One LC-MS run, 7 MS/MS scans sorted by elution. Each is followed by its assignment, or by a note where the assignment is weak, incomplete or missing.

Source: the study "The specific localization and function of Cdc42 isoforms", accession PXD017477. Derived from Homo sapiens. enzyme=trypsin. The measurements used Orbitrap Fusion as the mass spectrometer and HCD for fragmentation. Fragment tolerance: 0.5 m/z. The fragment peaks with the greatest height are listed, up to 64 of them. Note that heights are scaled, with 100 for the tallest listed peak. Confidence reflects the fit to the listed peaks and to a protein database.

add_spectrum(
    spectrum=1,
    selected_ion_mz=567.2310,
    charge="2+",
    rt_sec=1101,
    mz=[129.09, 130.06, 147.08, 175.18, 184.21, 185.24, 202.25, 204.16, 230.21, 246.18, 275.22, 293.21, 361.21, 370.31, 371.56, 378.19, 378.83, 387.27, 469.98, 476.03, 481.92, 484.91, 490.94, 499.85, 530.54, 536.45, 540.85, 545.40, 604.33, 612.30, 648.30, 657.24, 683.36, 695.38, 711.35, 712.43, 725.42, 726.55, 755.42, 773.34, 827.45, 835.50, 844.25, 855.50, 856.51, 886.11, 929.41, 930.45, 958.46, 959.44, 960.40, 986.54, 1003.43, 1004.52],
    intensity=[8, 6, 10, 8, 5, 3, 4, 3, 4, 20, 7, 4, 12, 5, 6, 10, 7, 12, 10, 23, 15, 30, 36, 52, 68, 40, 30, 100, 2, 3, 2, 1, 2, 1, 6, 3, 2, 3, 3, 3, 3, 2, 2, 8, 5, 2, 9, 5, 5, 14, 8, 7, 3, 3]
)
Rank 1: no reliable match

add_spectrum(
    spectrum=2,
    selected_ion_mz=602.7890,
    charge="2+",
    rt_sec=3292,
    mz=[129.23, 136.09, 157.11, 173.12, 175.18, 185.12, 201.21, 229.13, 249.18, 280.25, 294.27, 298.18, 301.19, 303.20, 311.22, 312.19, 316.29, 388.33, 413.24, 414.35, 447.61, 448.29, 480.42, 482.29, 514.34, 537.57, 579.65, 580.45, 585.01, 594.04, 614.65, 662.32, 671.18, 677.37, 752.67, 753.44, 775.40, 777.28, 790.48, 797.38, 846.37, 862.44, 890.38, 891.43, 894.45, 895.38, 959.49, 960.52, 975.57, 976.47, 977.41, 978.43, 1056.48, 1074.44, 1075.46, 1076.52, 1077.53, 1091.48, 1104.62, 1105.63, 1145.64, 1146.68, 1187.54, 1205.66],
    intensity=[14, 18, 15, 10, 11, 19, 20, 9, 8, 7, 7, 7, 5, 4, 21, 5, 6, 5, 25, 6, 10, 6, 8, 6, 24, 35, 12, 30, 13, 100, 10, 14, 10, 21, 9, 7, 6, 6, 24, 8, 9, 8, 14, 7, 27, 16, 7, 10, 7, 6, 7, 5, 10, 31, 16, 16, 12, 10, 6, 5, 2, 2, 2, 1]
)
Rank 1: unassigned

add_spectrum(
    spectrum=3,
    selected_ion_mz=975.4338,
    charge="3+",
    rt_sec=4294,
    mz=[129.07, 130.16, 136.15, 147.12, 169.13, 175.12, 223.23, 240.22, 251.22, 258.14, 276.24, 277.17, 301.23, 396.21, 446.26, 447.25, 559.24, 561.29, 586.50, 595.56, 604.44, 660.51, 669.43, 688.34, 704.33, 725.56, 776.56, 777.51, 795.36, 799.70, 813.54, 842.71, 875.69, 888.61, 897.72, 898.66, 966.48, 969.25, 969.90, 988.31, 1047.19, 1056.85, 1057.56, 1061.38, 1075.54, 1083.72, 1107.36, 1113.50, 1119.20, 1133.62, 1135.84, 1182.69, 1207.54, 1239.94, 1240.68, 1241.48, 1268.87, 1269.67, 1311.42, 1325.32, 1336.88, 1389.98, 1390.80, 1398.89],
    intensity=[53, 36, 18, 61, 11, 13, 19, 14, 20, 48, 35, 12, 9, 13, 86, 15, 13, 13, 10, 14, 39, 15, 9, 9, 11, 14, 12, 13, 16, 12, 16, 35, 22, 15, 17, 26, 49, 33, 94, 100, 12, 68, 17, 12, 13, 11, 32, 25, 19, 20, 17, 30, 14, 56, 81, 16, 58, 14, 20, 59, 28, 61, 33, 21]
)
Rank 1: no confident match

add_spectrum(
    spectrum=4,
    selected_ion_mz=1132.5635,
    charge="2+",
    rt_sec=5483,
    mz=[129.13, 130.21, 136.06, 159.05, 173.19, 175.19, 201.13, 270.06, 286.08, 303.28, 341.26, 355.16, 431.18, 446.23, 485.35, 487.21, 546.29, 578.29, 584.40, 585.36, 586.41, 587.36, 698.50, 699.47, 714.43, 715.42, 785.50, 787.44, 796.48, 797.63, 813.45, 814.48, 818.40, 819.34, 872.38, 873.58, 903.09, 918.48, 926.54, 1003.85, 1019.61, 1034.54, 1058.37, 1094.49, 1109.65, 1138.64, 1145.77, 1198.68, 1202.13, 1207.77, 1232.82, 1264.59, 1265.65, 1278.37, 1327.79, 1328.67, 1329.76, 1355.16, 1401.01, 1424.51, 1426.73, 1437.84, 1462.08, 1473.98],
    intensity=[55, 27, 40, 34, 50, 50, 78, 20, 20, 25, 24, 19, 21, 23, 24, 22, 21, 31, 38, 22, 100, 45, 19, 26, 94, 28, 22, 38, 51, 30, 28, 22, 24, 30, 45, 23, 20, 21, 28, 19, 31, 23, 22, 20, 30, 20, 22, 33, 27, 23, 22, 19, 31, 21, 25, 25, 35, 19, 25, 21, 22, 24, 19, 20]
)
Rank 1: unidentified

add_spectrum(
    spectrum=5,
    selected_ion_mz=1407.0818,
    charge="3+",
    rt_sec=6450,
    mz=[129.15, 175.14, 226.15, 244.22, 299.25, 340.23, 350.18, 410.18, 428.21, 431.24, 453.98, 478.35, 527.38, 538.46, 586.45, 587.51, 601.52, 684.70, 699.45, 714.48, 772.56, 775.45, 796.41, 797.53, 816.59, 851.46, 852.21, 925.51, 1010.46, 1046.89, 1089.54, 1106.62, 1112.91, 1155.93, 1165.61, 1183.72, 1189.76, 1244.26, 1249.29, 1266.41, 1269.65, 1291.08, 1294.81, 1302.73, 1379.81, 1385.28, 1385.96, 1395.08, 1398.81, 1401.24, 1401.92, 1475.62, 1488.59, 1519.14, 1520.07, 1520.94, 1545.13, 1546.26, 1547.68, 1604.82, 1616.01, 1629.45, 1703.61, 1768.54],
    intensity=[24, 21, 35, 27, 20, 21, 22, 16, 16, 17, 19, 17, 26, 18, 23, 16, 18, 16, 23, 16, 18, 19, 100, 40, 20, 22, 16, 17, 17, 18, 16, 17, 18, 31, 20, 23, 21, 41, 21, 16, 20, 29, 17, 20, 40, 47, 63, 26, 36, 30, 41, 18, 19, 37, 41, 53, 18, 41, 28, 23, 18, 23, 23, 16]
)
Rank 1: no confident match

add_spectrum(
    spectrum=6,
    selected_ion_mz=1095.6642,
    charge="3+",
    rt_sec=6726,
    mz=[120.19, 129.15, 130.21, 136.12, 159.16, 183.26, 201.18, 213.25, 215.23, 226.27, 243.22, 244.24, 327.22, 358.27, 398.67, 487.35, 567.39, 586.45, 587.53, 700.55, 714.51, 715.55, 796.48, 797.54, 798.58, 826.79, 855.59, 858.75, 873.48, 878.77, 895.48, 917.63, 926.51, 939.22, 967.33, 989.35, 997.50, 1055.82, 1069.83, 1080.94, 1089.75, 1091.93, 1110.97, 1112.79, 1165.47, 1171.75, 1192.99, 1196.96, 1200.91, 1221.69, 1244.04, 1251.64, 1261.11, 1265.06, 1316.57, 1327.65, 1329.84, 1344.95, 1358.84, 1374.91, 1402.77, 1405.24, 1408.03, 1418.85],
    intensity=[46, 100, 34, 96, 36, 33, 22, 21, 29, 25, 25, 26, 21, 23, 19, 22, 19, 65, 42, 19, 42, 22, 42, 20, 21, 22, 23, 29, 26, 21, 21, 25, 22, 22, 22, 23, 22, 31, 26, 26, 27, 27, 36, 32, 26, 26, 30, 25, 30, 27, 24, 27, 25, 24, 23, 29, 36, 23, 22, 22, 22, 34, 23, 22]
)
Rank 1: unidentified

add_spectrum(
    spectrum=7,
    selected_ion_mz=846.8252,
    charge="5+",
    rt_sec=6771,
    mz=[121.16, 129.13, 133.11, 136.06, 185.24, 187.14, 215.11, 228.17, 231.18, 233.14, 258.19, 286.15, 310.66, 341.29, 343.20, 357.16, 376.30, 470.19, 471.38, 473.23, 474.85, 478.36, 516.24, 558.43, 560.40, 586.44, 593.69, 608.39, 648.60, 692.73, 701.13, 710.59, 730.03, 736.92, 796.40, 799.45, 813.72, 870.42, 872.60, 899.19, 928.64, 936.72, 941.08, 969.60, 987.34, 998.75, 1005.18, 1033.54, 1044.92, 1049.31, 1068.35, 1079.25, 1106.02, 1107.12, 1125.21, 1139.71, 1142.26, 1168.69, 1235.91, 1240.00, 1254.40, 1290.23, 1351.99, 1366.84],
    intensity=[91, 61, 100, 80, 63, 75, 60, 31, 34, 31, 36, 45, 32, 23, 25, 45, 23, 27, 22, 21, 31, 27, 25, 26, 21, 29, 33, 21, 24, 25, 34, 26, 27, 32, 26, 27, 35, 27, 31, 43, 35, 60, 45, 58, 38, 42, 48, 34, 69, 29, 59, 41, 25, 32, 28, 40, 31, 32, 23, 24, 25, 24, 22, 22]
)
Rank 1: no confident match